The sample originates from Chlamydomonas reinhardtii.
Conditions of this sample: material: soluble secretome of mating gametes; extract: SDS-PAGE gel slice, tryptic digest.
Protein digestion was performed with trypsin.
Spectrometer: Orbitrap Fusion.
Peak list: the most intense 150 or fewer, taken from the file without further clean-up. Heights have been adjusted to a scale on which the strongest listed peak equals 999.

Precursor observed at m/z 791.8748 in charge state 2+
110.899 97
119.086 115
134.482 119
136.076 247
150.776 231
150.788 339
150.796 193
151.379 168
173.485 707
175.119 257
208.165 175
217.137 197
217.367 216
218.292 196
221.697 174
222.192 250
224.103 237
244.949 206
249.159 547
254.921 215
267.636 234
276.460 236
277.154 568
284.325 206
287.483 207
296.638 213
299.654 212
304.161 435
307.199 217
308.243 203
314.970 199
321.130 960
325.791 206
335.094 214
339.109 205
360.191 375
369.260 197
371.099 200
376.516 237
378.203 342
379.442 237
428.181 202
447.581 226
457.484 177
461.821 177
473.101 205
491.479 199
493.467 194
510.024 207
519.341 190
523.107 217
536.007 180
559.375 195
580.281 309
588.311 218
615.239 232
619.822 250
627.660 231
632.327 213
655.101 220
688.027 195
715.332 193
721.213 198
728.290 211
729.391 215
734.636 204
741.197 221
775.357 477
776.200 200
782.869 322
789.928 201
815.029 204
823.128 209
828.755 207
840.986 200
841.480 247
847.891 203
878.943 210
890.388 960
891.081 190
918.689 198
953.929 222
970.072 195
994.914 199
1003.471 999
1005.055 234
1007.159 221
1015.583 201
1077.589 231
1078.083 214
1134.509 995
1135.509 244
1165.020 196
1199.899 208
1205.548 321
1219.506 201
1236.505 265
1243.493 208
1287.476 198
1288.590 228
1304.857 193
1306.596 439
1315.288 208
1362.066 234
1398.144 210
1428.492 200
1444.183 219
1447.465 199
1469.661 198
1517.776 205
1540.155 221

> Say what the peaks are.
imm. Y 136.076 | y1+ 175.119 | a2+ 249.159 | b2+ 277.154 | y2+ 304.161 | b3-H2O+ 360.191 | b3+ 378.203 | b5+ 580.281 | y6+ 775.357 | p-H2O++ 782.869 | y7+ 890.388 | y8+ 1003.471 | y9+ 1134.509 | y9+ isotope 1135.509 | y10+ 1205.548 | y11-H2O+ 1288.590 | y11+ 1306.596 | y12+ 1469.661

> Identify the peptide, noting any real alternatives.
IYTAMIDEQVDER
Confidence in the match: 99%
Close rivals: nothing close

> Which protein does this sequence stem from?
uracil phosphoribosyltransferase (CHLRE_11g467778v5, A0A2K3D7Z5), residues 231 to 243.